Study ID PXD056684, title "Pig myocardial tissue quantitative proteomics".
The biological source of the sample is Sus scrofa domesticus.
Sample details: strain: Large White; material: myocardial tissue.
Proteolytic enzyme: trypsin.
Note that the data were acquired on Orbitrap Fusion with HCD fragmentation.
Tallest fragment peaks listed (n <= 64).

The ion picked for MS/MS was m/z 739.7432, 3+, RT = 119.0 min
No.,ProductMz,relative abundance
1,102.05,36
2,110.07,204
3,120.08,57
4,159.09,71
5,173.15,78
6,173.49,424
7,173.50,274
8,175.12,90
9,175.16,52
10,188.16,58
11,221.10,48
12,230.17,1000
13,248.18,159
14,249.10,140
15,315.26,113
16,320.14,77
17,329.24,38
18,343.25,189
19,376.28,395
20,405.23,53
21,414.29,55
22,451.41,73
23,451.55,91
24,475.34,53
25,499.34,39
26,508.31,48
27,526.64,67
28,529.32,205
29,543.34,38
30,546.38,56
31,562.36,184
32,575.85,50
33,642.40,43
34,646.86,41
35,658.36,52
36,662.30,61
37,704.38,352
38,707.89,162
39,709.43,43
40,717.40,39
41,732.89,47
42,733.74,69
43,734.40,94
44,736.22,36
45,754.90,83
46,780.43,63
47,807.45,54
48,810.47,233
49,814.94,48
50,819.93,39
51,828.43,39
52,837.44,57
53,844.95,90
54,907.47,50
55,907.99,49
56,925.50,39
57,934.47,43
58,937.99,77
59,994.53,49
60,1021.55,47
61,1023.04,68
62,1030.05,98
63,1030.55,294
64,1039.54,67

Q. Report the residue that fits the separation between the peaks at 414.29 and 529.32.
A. The spacing of 115.03 matches aspartate (D), whose residue mass is 115.03.

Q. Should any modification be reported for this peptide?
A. Yes: a TMT 6/10/11-plex tag on the N-terminus, a TMT 6/10/11-plex tag on K5 and a TMT 6/10/11-plex tag on K12.

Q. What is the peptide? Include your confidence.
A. [TMT6plex]-IADEK[TMT6plex]YNDTFWK[TMT6plex]
Certainty: confident, 99%

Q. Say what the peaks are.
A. 376.28: y1 +K[TMT6plex], 562.36: y2 +W, 810.47: y4 +TF, 925.50: y5 +D, 1039.54: y6 +N, 780.43: y8^2 +K[TMT6plex]Y, 844.95: y9^2 +E, 937.99: y11^2 +AD, 343.25: b1 +[TMT6plex]-I, 414.29: b2 +A, 529.32: b3 +D, 658.36: b4 +E, 508.31: b5^2 +K[TMT6plex], 646.86: b7^2 +YN, 704.38: b8^2 +D, 754.90: b9^2 +T, 828.43: b10^2 +F, 315.26: a1, 733.74: p-18^3, 102.05: Imm-E, 120.08: Imm-F, 159.09: Imm-W, 230.17: whole tag

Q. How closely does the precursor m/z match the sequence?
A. Calculation gives m/z 739.7435, hence an error of -0.4 ppm.

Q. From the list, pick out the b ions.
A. b1, b2, b3, b4, b5, b7, b8, b9 and b10.